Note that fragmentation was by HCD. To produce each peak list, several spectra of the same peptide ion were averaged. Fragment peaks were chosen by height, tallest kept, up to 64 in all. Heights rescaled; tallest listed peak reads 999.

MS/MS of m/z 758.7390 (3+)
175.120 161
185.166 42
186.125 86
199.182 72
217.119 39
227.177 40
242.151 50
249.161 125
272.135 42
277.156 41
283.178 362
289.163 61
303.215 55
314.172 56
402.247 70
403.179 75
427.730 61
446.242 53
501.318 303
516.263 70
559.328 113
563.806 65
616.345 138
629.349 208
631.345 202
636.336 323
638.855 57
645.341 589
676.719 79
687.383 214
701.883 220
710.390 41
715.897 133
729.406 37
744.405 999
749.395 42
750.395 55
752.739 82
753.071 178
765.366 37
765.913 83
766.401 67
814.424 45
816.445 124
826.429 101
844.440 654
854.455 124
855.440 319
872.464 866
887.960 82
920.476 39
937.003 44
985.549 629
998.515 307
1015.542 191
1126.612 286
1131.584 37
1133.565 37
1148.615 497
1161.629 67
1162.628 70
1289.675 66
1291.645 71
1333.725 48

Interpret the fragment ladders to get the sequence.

The 3+ precursor at m/z 758.7390 corresponds to a neutral mass of 2273.195 Da.

y ladder, starting at 19.018 for water plus a proton, read from the C-terminus:
y1 175.120: +156.102 = R
y2 289.163: +114.043 = N
y3 402.247: +113.084 = L/I
y4 501.318: +99.071 = V
y5 616.345: +115.027 = D
y6 687.383: +71.038 = A
y7 744.405: +57.022 = G
y8 872.464: +128.059 = Q
y9 985.549: +113.085 = L/I
y10 1148.615: +163.066 = Y
y12 1333.725: +185.110 = a gap that may be G + K (this step gives no order)
Gap from the last y ion to MH+: 940.48 = a stretch that the mass alone does not identify

Series: b; read from: N-terminus; start: a proton (1.007):
b(n) 403.179: +402.172 = a stretch that the mass alone does not identify
b(n) 516.263: +113.084 = L/I
b(n) 629.349: +113.086 = L/I
b(n) 844.440: +215.091 = a gap that may be N + T, or Q + S (this step gives no order)
b(n) 998.515: +154.075 = a gap that may be G + P (this step gives no order)
b(n) 1126.612: +128.097 = K
b(n) 1289.675: +163.063 = Y

Across the two ladders, b 844.440 to the complement of y 1333.725: 97.04 = P
Across the two ladders, b 998.515 to the complement of y 1333.725: 57.03 = G

Partial sequence: [402.172 Da]LL[215.091 Da]PGKYLQGADVLNR. I and L are not distinguished.

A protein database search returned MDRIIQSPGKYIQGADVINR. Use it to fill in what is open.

MDR weighs 402.169, for the gap of 402.172.
QS weighs 215.091, for the gap of 215.091.
The peptide's calculated mass is 2273.195 Da.

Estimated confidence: almost certain
Peak identities:
175.120 → y1+
186.125 → int. GK
199.182 → int. II-CO
227.177 → int. II
242.151 → int. IQ
249.161 → int. YI-CO
272.135 → y2-NH3+
277.156 → int. YI
283.178 → int. PGK
289.163 → y2+
402.247 → y3+
403.179 → b3+
427.730 → y8-H2O++
446.242 → int. PGKY
501.318 → y4+
516.263 → b4+
559.328 → int. PGKYI
563.806 → b10++
616.345 → y5+
629.349 → b5+
636.336 → b11-H2O++
638.855 → y11++
645.341 → b11++
676.719 → y18+++
687.383 → y6+
701.883 → b12++
715.897 → y13++
744.405 → y7+
752.739 → precursor-H2O+++
753.071 → precursor-NH3+++
765.913 → b13++
816.445 → a7+
826.429 → b7-H2O+
844.440 → b7+
854.455 → y8-H2O+
855.440 → y8-NH3+
872.464 → y8+
985.549 → y9+
998.515 → b9+
1126.612 → b10+
1131.584 → y10-NH3+
1148.615 → y10+
1289.675 → b11+
1333.725 → y12+